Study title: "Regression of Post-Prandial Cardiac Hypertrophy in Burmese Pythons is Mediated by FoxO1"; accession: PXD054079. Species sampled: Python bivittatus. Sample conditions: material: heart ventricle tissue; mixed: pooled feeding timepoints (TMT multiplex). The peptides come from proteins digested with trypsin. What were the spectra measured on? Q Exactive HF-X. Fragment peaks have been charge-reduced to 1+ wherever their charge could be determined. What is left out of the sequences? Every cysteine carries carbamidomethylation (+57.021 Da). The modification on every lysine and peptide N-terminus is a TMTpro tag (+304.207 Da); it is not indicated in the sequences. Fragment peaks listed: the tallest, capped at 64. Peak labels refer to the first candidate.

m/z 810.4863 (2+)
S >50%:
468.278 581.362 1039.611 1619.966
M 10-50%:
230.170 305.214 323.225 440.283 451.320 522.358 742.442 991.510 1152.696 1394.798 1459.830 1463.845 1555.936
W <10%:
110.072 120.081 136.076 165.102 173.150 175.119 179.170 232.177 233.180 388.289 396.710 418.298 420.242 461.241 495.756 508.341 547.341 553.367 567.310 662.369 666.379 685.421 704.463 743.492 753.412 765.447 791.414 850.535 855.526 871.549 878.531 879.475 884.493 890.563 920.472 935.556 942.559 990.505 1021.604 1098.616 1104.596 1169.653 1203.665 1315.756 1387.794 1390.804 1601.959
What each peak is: 451.320 [y1] | 522.358 [y2] | 685.421 [y3] | 742.442 [y4] | 855.526 [y5] | 942.559 [y6] | 1039.611 [y7] | 1152.696 [y8] | 468.278 [b1] | 581.362 [b2] | 765.447 [b4] | 878.531 [b5] | 935.556 [b6] | 1098.616 [b7] | 1169.653 [b8] | 1021.604 [y7-H2O] | 440.283 [a1] | 553.367 [a2] | 850.535 [a5] | 1619.966 [precursor] | 136.076 [imm Y] | 305.214 [intact tag]
Match: YLPSLGYAK [0.99]
Mods: only the fixed ones; Intensity explained: 61%; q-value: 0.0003; Neutral mass: 1618.958 Da; Order taken from the database: none